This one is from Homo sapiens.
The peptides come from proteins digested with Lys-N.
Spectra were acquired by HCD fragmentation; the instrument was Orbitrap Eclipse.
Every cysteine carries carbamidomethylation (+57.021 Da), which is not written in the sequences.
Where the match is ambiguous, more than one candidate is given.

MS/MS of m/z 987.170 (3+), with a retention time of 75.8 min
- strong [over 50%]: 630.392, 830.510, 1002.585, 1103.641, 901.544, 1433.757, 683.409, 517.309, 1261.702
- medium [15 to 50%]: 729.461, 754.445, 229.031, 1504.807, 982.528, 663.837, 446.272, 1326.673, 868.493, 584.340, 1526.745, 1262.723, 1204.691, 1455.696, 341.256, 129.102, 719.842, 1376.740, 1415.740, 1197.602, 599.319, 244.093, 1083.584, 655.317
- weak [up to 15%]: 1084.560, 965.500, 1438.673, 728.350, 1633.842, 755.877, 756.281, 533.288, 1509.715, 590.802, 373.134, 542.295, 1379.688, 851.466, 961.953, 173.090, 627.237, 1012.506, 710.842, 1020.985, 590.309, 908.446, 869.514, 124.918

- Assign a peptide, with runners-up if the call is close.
  KLVQDVANNTNEEAGDGTTTATVLARSIA
How sure: 0.99

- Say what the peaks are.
  244.093 -> internal-QD, 341.256 -> b3, 373.134 -> internal-NEE, 446.272 -> y4, 517.309 -> y5, 533.288 -> b10-H2O 2+, 542.295 -> b10 2+, 584.340 -> b5, 590.309 -> b11-H2O 2+, 590.802 -> b11-NH3 2+, 599.319 -> b11 2+, 630.392 -> y6, 655.317 -> b12-NH3 2+, 663.837 -> b12 2+, 683.409 -> b6, 719.842 -> b13-NH3 2+, 728.350 -> b13 2+, 729.461 -> y7, 754.445 -> b7, 830.510 -> y8, 851.466 -> b8-NH3, 868.493 -> b8, 901.544 -> y9, 965.500 -> b9-NH3, 982.528 -> b9, 1002.585 -> y10, 1020.985 -> b20-H2O 2+, 1083.584 -> b10, 1103.641 -> y11, 1204.691 -> y12, 1261.702 -> y13, 1326.673 -> b12, 1376.740 -> y14, 1415.740 -> y15-H2O, 1433.757 -> y15, 1438.673 -> b13-NH3, 1455.696 -> b13, 1504.807 -> y16, 1509.715 -> b14-NH3, 1526.745 -> b14, 1633.842 -> y17